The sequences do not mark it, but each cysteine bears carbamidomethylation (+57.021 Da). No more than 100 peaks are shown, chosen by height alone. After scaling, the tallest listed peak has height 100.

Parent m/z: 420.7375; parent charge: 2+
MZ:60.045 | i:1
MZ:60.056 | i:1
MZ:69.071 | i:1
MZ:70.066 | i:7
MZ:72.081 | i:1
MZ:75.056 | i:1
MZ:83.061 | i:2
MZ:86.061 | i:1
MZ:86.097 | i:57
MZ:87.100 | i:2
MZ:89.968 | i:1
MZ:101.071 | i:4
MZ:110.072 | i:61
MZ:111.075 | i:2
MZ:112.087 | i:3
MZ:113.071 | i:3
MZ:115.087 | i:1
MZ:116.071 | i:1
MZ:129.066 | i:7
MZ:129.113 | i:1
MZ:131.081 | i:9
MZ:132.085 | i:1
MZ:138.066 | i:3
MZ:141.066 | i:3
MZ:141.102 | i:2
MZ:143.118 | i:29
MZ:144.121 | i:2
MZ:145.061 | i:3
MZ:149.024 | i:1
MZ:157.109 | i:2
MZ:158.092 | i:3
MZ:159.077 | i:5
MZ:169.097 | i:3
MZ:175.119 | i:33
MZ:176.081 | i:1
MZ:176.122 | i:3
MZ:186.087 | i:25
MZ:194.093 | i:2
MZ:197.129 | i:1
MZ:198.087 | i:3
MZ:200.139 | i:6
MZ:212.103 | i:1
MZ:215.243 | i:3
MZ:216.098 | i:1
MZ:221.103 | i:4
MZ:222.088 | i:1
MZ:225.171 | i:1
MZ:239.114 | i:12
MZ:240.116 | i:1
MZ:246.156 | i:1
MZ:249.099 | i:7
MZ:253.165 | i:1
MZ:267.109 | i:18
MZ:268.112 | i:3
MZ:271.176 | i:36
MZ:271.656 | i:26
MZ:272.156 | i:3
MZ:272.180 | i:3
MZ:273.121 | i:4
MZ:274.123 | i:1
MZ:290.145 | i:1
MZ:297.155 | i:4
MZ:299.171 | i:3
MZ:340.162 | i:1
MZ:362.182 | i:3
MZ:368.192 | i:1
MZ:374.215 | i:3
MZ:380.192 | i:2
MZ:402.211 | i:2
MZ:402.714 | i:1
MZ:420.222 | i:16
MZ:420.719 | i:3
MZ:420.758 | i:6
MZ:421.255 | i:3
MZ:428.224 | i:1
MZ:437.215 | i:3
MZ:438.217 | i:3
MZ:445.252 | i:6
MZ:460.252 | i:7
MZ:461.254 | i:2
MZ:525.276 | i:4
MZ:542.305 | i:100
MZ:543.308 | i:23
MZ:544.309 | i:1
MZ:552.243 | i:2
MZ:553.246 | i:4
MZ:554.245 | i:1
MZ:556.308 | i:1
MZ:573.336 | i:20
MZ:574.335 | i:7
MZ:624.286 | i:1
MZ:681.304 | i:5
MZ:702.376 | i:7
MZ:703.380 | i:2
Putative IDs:
- AGGIPAQAR | confident, 99%
Modifications: none
Theoretical neutral mass: 839.4613 Da
Cleavages seen: 7 of 8
Measured neutral mass: 839.460 Da
Stretches of unproven order: A1-G2
Peak annotations:
| m/z | ion |
|---|---|
| 70.066 | imm P |
| 86.097 | imm L/I |
| 87.100 | imm L/I M+1 |
| 101.071 | a2 |
| 112.087 | imm R-NH3 |
| 129.066 | b2 |
| 129.113 | imm R |
| 141.102 | internal PA-CO |
| 157.109 | y1-H2O |
| 158.092 | a3 |
| 169.097 | internal PA |
| 175.119 | y1 |
| 176.122 | y1 M+1 |
| 186.087 | b3 |
| 246.156 | y2 |
| 271.176 | a4 |
| 271.656 | y5²⁺ |
| 272.156 | y5²⁺ M+1 |
| 272.180 | a4 M+1 |
| 297.155 | internal PAQ |
| 299.171 | b4 |
| 368.192 | internal PAQA |
| 374.215 | y3 |
| 428.224 | y4-NH3 |
| 445.252 | y4 |
| 525.276 | y5-NH3 |
| 542.305 | y5 |
| 543.308 | y5 M+1 |
| 544.309 | y5 M+2 |
Apparently also in the isolation window: HEIGIDR (2+, m/z 420.22): b2 267.109, y2 290.145, b3 380.192, b4 437.215, y4 460.252, y5 573.336, y6 702.376

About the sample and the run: The sample analysed here came from Frankia alni ACN14a. The sample: strain: ACN14a. Proteolytic enzyme: trypsin. Instrument | Q Exactive.